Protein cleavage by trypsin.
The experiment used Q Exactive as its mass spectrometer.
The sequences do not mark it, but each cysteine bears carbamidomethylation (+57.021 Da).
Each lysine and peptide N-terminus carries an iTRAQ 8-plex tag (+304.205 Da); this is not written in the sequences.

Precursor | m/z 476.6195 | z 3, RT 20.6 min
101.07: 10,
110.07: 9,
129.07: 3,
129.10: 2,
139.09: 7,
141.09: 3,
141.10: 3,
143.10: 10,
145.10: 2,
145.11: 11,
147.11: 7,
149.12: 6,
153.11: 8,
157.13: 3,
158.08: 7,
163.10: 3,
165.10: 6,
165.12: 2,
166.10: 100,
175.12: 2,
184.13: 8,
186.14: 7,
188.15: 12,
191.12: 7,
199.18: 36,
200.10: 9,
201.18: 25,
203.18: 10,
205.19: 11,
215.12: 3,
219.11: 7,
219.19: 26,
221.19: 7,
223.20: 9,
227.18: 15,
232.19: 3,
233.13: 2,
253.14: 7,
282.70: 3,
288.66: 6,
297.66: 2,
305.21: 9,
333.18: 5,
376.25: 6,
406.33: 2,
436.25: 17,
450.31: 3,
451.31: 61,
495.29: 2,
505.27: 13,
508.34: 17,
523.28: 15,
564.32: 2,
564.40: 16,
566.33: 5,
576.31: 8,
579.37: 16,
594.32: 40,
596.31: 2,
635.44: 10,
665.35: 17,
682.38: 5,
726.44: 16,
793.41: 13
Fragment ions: 451.31 y1 +K | 564.40 y2 +L | 282.70 y2++ | 635.44 y3 +A | 436.25 b1 +M | 523.28 b2 +S | 594.32 b3 +A | 665.35 b4 +A | 793.41 b5 +Q | 505.27 b2-H2O | 576.31 b3-H2O | 495.29 a2 | 566.33 a3 | 101.07 imm. Q | 305.21 cleaved tag
Peptide: MSAAQALK
Certainty: 0.99
Measured neutral mass: 1426.837 Da